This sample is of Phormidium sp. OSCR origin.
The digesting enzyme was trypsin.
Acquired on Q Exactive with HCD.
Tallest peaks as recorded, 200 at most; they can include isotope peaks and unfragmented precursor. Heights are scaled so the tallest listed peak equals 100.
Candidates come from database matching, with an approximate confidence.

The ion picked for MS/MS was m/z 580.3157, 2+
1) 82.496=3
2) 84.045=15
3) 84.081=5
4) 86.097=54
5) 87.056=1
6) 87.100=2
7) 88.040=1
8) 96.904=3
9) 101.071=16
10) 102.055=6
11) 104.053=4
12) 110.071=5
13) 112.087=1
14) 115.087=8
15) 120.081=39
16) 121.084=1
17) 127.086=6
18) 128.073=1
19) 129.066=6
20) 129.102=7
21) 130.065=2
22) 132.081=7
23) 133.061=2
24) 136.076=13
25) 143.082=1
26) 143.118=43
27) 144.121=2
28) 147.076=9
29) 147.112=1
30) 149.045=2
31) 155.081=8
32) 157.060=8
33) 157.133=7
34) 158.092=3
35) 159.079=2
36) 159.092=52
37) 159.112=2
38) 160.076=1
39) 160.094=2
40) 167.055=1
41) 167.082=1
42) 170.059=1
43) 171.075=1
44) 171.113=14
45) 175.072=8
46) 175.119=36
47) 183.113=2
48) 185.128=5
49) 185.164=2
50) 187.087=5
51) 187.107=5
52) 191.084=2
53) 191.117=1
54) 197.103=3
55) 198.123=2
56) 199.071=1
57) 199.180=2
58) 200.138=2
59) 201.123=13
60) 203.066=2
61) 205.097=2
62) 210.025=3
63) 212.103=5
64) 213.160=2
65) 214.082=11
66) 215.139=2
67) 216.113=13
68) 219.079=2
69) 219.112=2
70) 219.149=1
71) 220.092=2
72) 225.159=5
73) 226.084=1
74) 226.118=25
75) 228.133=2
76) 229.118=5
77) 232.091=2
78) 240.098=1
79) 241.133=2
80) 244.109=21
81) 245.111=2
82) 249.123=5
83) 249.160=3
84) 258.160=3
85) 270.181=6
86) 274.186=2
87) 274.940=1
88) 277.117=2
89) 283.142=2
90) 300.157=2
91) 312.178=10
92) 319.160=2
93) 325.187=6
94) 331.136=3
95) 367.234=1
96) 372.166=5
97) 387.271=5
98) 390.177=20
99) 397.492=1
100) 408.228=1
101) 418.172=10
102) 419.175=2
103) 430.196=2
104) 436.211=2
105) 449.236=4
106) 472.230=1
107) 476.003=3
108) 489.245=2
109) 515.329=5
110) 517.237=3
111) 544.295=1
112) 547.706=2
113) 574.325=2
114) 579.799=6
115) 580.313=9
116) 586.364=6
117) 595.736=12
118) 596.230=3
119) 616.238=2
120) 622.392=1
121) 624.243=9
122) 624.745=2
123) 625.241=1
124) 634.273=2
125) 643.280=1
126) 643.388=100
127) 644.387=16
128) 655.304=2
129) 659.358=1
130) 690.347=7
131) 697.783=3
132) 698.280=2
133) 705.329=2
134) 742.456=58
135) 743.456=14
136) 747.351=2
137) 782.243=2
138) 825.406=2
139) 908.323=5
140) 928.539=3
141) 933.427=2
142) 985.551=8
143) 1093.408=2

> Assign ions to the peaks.
84.045 = imm. Q-NH3, 86.097 = imm. L/I, 87.100 = imm. L/I 13C, 101.071 = imm. Q, 112.087 = imm. R-NH3, 129.066 = int(GA), 147.076 = a2, 157.060 = b2-H2O, 158.092 = y1-NH3, 159.092 = imm. W, 160.094 = imm. W 13C, 175.072 = b2, 175.119 = y1, 185.164 = int(LV-CO), 213.160 = int(LV), 214.082 = b3-H2O, 216.113 = int(GW-CO), 228.133 = int(VGA), 232.091 = b3, 244.109 = int(GW), 245.111 = int(GW) 13C, 274.186 = y2, 387.271 = y3, 390.177 = a4, 418.172 = b4, 419.175 = b4 13C, 489.245 = a5, 515.329 = y4, 517.237 = b5, 580.313 = precursor²⁺, 586.364 = y5, 643.388 = y6, 644.387 = y6 13C, 742.456 = y7, 743.456 = y7 13C, 928.539 = y8, 985.551 = y9

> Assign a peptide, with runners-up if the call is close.
1. SSGWVGAQLVR (near certain, 99%)

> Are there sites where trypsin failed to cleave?
No.